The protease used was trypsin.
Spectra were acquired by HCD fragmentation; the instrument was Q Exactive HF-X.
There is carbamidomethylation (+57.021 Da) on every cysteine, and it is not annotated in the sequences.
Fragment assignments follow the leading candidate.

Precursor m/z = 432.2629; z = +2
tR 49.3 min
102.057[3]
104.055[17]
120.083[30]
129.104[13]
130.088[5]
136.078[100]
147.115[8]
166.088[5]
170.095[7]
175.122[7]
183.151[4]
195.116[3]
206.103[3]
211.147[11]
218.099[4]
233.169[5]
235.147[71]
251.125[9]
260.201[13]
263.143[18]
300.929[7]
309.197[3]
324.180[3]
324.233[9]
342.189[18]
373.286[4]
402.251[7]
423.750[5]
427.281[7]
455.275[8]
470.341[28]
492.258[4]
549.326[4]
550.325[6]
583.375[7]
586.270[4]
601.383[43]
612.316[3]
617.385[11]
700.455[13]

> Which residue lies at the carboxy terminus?
Lysine [K].

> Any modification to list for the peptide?
No modifications to list.

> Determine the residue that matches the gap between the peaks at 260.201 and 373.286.
The step is 113.085; leucine or isoleucine (L/I) has residue mass 113.084 and matches it.

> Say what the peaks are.
mz,ion
147.115,y1 +K
260.201,y2 +I
373.286,y3 +L
470.341,y4 +P
601.383,y5 +M
700.455,y6 +V
263.143,b2 +YV
129.104,y1-H2O
130.088,y1-NH3
235.147,a2
423.750,prec-NH3 2+
183.151,internal PL-CO
211.147,internal PL
324.233,internal PLI
342.189,internal MPL
455.275,internal MPLI
104.055,imm. M
136.078,imm. Y

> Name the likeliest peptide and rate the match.
1. YVMPLIK, 99%

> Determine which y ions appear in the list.
y1, y2, y3, y4, y5 and y6.

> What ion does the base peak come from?
m/z 136.078 is assigned as imm. Y, that is, the immonium ion of tyrosine.

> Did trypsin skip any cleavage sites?
None present.